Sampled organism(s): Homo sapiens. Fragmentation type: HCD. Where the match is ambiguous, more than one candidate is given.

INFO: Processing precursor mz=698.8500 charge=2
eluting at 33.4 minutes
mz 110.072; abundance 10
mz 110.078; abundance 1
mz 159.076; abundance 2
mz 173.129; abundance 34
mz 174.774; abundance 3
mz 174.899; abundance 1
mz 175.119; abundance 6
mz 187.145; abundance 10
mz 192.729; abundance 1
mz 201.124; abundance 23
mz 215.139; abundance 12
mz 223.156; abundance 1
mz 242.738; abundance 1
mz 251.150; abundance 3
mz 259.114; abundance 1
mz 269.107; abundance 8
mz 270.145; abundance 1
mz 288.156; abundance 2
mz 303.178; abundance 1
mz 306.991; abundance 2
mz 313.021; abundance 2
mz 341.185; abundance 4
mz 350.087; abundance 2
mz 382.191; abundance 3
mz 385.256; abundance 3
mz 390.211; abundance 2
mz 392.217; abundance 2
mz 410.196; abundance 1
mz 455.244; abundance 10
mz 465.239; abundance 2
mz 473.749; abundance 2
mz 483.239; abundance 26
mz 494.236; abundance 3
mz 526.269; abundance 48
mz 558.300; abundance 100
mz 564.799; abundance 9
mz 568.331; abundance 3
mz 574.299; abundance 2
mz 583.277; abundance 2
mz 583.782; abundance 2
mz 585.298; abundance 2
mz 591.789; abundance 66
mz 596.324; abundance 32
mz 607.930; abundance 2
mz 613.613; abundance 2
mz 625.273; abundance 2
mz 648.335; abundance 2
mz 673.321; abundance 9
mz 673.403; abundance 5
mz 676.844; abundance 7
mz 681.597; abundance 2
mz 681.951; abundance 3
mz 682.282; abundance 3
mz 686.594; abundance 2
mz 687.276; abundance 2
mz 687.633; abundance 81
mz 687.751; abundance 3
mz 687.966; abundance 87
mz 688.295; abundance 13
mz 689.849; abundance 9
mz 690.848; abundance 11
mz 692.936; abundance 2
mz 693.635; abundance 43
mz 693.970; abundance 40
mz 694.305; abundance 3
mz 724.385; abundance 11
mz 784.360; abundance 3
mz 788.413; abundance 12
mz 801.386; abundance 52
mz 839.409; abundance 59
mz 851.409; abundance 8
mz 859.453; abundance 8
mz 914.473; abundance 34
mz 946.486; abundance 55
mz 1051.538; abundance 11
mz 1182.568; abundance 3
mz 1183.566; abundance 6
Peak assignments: [(175.119, "y1"), (303.178, "y2"), (390.211, "y3"), (558.300, "y5"), (673.321, "y6"), (801.386, "y7"), (914.473, "y8"), (1051.538, "y9"), (526.269, "y9 2+"), (1182.568, "y10"), (591.789, "y10 2+"), (648.335, "y11 2+"), (215.139, "b2"), (483.239, "b4"), (596.324, "b5"), (724.385, "b6"), (839.409, "b7"), (784.360, "y7-NH3"), (583.277, "y10-NH3 2+"), (187.145, "a2"), (455.244, "a4"), (568.331, "a5"), (689.849, "p-H2O 2+"), (159.076, "int. AS"), (223.156, "int. HI-CO"), (251.150, "int. HI"), (269.107, "int. MH"), (382.191, "int. IMH"), (494.236, "int. HIQD"), (110.072, "imm(H)"), (583.782, "y10-NH3 2+ 13C")]
Proposed peptide: TIMHIQDPASQR
P(correct): 90%
PTMs: none; Mass error: -5.3 ppm; Intensity explained: 52%; Backbone bonds with an ion: 10 of 11; Neutral mass: 1395.685 Da